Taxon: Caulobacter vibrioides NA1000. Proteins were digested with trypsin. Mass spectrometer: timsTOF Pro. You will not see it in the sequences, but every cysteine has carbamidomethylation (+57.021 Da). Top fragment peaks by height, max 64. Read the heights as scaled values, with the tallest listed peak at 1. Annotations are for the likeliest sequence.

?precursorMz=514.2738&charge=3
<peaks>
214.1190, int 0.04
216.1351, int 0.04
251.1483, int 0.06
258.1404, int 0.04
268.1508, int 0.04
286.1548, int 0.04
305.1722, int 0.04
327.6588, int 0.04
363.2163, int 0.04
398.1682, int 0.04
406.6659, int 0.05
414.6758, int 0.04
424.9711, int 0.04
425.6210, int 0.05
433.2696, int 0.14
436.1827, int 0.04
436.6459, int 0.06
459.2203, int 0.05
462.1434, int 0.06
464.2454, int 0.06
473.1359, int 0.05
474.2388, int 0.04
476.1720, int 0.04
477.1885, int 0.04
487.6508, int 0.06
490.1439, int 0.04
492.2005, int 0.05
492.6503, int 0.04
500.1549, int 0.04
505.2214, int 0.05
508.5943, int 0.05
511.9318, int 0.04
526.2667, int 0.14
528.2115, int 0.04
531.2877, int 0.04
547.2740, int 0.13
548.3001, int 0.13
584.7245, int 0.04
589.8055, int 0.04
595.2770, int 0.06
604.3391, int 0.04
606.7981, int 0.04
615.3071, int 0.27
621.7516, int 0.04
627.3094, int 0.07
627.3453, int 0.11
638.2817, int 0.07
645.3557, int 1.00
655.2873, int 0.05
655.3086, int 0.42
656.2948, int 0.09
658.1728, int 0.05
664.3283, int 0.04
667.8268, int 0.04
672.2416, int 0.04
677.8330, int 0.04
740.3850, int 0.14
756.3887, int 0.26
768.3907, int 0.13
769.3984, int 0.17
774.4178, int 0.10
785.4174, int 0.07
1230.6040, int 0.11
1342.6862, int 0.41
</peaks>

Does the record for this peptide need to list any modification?
Nope.

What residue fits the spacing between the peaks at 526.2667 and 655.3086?
Subtraction gives 129.0419, which matches the residue mass of glutamate (E) (129.0426).

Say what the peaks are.
  548.3001 y(5)
  645.3557 y(6)
  589.8055 y(10)++
  526.2667 b(4)
  655.3086 b(5)
  768.3907 b(6)
  627.3453 y(6)-H2O
  756.3887 y(7)-NH3
  638.2817 b(5)-NH3
  627.3094 a(5)
  508.5943 precursor-NH3+++
  398.1682 internal YAY

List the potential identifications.
1. KYAYEIQPDGTKK (near certain)

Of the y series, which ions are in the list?
y5, y6 and y10.

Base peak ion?
Assignment for m/z 645.3557: y(6), i.e. the last 6 residues (PDGTKK), charge 1+.

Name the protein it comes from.
Replicative DNA helicase (CCNA_01737, A0A0H3C7A8), residues 248 to 260.